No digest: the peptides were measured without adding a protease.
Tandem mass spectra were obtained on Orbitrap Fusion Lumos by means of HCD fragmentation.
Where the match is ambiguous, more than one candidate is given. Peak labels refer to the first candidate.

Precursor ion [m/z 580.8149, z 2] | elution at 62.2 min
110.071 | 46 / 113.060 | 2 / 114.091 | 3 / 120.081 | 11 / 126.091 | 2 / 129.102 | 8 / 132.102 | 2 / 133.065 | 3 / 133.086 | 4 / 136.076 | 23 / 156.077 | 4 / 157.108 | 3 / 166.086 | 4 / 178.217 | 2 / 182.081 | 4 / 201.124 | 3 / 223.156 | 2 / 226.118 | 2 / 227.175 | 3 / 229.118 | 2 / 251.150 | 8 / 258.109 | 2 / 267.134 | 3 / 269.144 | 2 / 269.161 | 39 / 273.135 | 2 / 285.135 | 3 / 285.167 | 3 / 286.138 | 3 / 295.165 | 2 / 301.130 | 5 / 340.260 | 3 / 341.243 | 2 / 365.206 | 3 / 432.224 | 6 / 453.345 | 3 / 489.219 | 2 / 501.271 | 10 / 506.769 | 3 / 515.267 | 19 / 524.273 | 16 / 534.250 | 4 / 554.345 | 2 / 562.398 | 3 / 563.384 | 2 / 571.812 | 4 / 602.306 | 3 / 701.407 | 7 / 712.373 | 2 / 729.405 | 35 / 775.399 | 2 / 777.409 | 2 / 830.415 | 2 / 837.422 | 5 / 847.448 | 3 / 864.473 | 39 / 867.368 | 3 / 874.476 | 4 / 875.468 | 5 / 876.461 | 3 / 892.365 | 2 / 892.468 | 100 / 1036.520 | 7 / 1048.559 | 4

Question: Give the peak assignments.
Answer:
y1	132.102
y2	269.161
y3	432.224
y7	876.461
b2	285.167
b6	729.405
b6²⁺	365.206
b7	892.468
b8²⁺	515.267
y1-H2O	114.091
y2-H2O	251.150
b6-NH3	712.373
a6	701.407
a7	864.473
precursor-H2O²⁺	571.812
SL internal	201.124
QP internal	226.118
YH-CO internal	273.135
YH internal	301.130
immonium H	110.071
immonium F	120.081
immonium Y	136.076

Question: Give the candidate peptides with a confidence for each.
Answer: RQPSLFYHL (confidence 0.99)

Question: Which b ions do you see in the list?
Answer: b2, b6, b7 and b8.

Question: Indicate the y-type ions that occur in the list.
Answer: y1, y2, y3 and y7.

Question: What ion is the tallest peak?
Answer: The peak at m/z 892.468 is b7: the first 7 residues (RQPSLFY), charge 1+.